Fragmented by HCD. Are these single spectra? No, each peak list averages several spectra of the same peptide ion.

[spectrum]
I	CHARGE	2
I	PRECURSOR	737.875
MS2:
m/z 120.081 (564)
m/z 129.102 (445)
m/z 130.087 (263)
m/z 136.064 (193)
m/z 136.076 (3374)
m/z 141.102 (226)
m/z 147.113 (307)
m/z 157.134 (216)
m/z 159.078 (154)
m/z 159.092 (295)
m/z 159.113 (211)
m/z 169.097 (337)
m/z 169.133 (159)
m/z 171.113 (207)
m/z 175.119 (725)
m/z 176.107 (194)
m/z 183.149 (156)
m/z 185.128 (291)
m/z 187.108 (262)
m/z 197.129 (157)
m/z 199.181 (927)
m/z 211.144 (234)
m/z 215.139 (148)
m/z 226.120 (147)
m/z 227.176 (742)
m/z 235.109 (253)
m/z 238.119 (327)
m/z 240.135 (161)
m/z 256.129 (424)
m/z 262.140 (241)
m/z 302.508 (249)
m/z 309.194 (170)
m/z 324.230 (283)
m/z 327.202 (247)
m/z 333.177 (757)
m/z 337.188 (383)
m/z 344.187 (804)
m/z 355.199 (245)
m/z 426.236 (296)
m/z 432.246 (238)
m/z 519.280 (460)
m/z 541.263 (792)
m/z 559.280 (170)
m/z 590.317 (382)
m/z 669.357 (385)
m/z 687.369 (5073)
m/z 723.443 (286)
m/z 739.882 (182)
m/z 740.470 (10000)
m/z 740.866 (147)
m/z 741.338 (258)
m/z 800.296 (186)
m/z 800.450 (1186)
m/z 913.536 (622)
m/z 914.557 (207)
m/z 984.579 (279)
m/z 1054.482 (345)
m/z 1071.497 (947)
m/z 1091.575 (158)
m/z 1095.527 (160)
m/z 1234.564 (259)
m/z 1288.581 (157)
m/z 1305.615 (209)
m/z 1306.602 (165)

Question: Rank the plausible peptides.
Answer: E[Glu->pyro-Glu]GEYTIIPASVADK (very high, 99%)

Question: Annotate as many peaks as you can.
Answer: 147.113 [y1]; 262.140 [y2]; 333.177 [y3]; 432.246 [y4]; 519.280 [y5]; 590.317 [y6]; 687.369 [y7]; 344.187 [y7++]; 800.450 [y8]; 913.536 [y9]; 129.102 [y1-H2O]; 130.087 [y1-NH3]; 669.357 [y7-H2O]; 238.119 [PAS-H2O internal]; 256.129 [PAS internal]; 324.230 [IIP internal]; 355.199 [PASV internal]; 426.236 [PASVA internal]; 541.263 [PASVAD internal]; 136.076 [imm. Y]

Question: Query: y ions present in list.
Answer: y1, y2, y3, y4, y5, y6, y7, y8 and y9.